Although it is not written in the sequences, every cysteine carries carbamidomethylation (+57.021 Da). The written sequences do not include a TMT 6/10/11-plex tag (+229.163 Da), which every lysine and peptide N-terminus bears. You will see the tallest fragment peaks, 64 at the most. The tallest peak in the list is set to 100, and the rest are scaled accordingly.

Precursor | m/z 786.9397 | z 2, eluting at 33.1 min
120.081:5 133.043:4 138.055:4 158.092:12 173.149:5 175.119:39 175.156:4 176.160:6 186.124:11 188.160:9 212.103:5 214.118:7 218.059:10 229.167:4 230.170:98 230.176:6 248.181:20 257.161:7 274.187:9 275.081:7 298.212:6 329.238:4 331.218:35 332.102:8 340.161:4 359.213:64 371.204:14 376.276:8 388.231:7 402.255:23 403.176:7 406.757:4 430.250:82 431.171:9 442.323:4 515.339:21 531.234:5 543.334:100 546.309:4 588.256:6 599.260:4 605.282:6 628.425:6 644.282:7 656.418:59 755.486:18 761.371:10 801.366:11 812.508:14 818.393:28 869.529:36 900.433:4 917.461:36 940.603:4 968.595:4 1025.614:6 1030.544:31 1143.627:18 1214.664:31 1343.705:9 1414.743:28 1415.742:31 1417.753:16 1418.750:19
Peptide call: EALIVGGVGCNVR
Confidence: confident, 99%
PTMs: only the fixed ones; Calculated monoisotopic mass: 1571.8657 Da; Matched intensity: 81%; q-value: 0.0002; Observed mass: 1571.865 Da; Residues whose order the peaks leave open: none
Fragment matches: immonium C(cam) (133.04) | y1-17 (158.09) | y1 (175.12) | internal NV-28 (186.12) | internal NV (214.12) | internal GC (218.06) | whole tag (230.17) | y2-17 (257.16) | y2 (274.19) | internal CN (275.08) | internal ALI (298.21) | a1 (331.22) | internal GCN (332.10) | b1 (359.21) | y3-17 (371.20) | y3 (388.23) | a2 (402.26) | b2 (430.25) | internal VGCN (431.17) | a3 (515.34) | y4-17 (531.23) | b3 (543.33) | y5-17 (588.26) | y5 (605.28) | a4 (628.43) | b4 (656.42) | b5 (755.49) | y7 (761.37) | y8-17 (801.37) | b6 (812.51) | y8 (818.39) | b7 (869.53) | y9-17 (900.43) | y9 (917.46) | a8 (940.60) | b8 (968.60) | b9 (1025.61) | y10 (1030.54) | y11 (1143.63) | y12 (1214.66)

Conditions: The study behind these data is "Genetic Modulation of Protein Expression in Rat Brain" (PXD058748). The sample is from Rattus norvegicus. Sample conditions: material: whole brain. The protease used was trypsin. The peptide ions were fragmented by HCD; the mass spectrometer was Orbitrap Fusion.